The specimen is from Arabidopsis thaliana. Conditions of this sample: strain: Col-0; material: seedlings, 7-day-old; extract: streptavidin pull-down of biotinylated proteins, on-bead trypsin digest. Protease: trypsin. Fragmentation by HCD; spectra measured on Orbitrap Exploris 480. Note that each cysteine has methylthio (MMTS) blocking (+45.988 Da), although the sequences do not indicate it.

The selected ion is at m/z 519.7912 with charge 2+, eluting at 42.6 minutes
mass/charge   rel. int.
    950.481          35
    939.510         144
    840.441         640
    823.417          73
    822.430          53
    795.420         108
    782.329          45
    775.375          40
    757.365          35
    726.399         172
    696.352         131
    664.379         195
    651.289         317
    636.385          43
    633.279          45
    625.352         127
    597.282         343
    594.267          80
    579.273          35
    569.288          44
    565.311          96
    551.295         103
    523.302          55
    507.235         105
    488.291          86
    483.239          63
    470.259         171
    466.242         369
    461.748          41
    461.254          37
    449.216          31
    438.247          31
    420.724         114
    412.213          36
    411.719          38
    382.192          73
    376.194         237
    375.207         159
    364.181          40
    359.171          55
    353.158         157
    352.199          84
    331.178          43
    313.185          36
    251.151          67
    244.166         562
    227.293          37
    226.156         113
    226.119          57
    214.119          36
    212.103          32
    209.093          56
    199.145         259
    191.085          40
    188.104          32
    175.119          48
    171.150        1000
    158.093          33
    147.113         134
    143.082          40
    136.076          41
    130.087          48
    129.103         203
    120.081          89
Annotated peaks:
147.113 y1
244.166 y2
375.207 y3
488.291 y4
625.352 y5
726.399 y6
840.441 y7
420.724 y7(2+)
939.510 y8
470.259 y8(2+)
199.145 b2
313.185 b3
551.295 b5
664.379 b6
795.420 b7
129.103 y1-H2O
130.087 y1-NH3
226.156 y2-H2O
822.430 y7-H2O
823.417 y7-NH3
411.719 y7-H2O(2+)
412.213 y7-NH3(2+)
461.254 y8-H2O(2+)
461.748 y8-NH3(2+)
171.150 a2
523.302 a5
636.385 a6
214.119 VN internal
251.151 HL internal
352.199 THL internal
353.158 NTH internal
382.192 HLM internal
466.242 NTHL internal
483.239 THLM internal
Putative IDs:
1. VVNTHLMPK, very strong
Theoretical neutral mass: 1037.5692 Da; Bonds covered: 8 of 8; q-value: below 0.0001; Observed mass: 1037.568 Da; Residues whose order the peaks leave open: none